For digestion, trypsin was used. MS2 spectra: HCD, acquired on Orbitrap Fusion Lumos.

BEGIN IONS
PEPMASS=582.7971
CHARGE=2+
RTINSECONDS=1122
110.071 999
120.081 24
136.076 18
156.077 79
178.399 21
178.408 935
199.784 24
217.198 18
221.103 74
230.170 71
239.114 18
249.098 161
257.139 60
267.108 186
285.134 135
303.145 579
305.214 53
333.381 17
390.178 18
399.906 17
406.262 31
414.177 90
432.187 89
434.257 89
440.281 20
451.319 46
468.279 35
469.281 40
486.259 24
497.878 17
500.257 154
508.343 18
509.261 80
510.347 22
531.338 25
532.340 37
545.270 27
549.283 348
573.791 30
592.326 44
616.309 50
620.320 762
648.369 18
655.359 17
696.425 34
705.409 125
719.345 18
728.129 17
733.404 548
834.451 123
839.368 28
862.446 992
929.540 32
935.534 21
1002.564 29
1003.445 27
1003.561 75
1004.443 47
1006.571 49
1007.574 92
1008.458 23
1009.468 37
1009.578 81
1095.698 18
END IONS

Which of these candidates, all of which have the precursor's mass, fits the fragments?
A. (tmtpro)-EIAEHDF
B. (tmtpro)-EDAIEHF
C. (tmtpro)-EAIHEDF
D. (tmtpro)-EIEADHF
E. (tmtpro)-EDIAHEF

B fits best.

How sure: 99%
Fragment matches:
303.145 y2
432.187 y3
545.270 y4
616.309 y5
434.257 b1
549.283 b2
620.320 b3
733.404 b4
862.446 b5
500.257 b6^2+
285.134 y2-H2O
414.177 y3-H2O
406.262 a1
592.326 a3
705.409 a4
834.451 a5
573.791 prec-H2O^2+
239.114 int EH-CO
249.098 int EH-H2O
267.108 int EH
110.071 immonium H
120.081 immonium F
305.214 tag ion